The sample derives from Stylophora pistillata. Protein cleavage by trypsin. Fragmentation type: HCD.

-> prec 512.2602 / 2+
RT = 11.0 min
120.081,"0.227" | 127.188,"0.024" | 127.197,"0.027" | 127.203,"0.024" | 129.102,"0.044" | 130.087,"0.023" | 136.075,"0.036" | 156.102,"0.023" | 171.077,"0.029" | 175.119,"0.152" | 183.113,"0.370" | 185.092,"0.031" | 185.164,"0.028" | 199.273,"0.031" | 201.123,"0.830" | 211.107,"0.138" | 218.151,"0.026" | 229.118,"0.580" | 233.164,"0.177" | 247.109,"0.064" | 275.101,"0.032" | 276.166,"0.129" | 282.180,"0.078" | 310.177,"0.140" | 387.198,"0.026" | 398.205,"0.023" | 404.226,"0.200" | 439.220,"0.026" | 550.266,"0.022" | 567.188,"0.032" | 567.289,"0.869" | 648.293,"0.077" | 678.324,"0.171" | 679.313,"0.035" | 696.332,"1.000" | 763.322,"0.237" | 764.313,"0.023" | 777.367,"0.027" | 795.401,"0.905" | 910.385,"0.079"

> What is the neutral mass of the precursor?
The expression (m/z − 1.00728) × 2 evaluates to 1022.506 Da.

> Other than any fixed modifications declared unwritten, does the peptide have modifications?
No, there is none to report.

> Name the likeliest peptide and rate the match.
{"EVVEYQTR": 0.99}

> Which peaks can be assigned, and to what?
[(696.332, "y5"), (795.401, "y6"), (567.289, "y4"), (201.123, "a2"), (229.118, "b2"), (404.226, "y3"), (678.324, "y5-H2O"), (175.119, "y1"), (310.177, "b3-H2O"), (211.107, "b2-H2O"), (276.166, "y2"), (136.075, "immonium Y"), (387.198, "y3-NH3"), (439.220, "b4-H2O"), (398.205, "y6^2"), (550.266, "y4-NH3")]

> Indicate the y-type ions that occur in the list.
y1, y2, y3, y4, y5 and y6.

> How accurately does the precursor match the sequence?
Theory gives m/z 512.2589; the error is then +2.5 ppm.

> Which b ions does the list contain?
b2.